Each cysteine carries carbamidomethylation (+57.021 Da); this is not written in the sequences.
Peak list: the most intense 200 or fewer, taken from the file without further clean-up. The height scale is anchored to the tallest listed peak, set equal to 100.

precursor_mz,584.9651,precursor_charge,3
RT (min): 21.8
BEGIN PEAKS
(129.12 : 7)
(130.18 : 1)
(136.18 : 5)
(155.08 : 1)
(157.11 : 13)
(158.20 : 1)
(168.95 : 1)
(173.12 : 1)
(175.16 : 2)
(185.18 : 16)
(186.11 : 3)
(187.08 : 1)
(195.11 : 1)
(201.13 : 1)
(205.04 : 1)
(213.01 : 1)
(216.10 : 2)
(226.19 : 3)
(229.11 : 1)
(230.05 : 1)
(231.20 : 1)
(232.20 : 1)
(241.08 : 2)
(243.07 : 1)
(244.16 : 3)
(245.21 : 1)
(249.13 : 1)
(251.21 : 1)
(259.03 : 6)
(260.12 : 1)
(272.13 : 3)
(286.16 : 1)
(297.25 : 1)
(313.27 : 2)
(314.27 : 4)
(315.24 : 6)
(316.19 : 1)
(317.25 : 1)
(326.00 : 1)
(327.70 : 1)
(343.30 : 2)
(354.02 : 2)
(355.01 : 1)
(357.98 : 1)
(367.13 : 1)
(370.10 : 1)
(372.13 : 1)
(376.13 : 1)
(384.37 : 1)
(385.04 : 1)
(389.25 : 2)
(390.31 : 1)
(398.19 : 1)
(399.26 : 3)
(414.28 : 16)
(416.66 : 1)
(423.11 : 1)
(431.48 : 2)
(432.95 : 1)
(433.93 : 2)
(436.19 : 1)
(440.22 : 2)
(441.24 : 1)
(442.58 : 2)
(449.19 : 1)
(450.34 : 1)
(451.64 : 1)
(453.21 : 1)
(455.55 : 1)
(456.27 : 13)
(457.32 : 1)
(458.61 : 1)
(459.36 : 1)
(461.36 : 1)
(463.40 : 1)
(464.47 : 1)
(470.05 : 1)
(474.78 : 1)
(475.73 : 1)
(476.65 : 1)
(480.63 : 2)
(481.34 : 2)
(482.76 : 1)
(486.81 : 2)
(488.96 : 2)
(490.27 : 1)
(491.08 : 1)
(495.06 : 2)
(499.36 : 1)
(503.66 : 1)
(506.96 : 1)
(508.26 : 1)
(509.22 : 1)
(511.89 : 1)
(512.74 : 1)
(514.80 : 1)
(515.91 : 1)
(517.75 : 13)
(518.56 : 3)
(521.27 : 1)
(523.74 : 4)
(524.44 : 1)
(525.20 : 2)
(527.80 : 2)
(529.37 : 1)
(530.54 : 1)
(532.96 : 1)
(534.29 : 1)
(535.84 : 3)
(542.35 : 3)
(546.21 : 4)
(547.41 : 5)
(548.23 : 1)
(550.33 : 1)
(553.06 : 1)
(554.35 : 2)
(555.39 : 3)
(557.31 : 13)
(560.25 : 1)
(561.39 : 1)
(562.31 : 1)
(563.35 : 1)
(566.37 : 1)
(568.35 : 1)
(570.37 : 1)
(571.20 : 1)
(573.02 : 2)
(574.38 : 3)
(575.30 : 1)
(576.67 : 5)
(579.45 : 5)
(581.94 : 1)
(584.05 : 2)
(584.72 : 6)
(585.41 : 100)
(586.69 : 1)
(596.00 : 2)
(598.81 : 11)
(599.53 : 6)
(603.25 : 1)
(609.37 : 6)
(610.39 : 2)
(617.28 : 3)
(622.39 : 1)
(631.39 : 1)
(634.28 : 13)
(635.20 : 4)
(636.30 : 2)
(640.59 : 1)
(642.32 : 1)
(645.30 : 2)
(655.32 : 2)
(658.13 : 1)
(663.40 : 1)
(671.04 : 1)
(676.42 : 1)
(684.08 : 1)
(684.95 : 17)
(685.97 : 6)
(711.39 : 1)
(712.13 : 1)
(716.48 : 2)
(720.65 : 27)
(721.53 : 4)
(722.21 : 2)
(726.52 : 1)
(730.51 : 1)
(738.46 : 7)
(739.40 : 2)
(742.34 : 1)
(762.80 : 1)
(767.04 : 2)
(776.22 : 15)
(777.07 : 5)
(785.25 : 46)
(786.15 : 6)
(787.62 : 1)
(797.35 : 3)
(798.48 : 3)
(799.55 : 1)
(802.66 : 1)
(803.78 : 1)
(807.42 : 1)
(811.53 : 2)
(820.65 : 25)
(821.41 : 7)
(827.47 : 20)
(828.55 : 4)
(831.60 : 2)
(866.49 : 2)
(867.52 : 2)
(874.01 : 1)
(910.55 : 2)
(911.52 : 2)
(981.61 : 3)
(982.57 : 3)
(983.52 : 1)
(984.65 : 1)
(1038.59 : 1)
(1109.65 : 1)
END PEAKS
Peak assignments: imm(Y) = 136.18, a2+ or y1-H2O+ = 157.11, y1+ = 175.16, b2+ = 185.18, b3+ = 314.27, y3+ = 389.25, a5+ = 414.28, y14+++ = 523.74, b6+ = 557.31, y10++ = 598.81, y5+ = 609.37, y5+ isotope = 610.39, y12++ = 684.95, y13++ = 720.65, y6+ = 738.46, y6+ isotope = 739.40, y14++ = 785.25, y15++ = 820.65, y7+ = 866.49, y8+ = 981.61, y9+ = 1109.65
Proposed sequence: LAEAGDSKDKEGYLTR
Match probability: 99%
Other contenders: nothing close
Modified residues: none; Monoisotopic mass: 1751.8690 Da; Explained intensity: 32%; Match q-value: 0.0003; Observed mass: 1751.873 Da

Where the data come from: Sample species: Methylorubrum extorquens PA1. Conditions of this sample: strain: PA1; material: bacterial cells. The digestion used trypsin. The instrument was Orbitrap Fusion, and the fragmentation method was HCD. Fragments were measured at unit resolution, so match them within 0.5 m/z.